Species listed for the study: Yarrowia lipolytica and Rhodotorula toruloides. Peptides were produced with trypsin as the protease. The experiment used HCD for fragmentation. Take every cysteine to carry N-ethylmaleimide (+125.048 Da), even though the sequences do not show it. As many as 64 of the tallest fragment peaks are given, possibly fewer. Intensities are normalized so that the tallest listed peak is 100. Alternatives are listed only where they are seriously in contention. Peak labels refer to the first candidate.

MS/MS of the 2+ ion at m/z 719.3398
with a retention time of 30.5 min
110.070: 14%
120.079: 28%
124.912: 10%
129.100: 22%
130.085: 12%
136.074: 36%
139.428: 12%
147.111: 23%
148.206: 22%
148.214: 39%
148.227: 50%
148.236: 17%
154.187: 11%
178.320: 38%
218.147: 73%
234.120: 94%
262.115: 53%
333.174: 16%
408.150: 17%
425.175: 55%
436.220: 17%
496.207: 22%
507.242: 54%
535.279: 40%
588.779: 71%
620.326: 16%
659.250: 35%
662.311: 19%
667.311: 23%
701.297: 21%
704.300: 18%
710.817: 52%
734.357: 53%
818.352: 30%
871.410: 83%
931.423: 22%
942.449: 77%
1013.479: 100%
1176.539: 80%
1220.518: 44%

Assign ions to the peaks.
y1 +K: 147.11
y2 +A: 218.15
y3 +D: 333.17
y5 +SS: 507.24
y6 +I: 620.33
y7 +N: 734.36
y8 +H: 871.41
y8^2+: 436.22
y9 +A: 942.45
y10 +A: 1013.48
y11 +Y: 1176.54
y11^2+: 588.78
y12^2+ +F: 662.31
b2 +NF: 262.12
b3 +Y: 425.18
b4 +A: 496.21
b6 +AH: 704.30
b7 +N: 818.35
b8 +I: 931.42
b11 +SSD: 1220.52
y1-H2O: 129.10
y1-NH3: 130.09
b3-NH3: 408.15
a2: 234.12
parent-NH3^2+: 710.82
imm(H): 110.07
imm(F): 120.08
imm(Y): 136.07

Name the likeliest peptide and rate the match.
NFYAAHNISSDAK
Confidence: confident, 99%

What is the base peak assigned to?
At m/z 1013.479 the ion is y10, which denotes the last 10 residues (AAHNISSDAK), charge 1+.

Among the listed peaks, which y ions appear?
y1, y2, y3, y5, y6, y7, y8, y9, y10, y11 and y12.

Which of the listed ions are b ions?
b2, b3, b4, b6, b7, b8 and b11.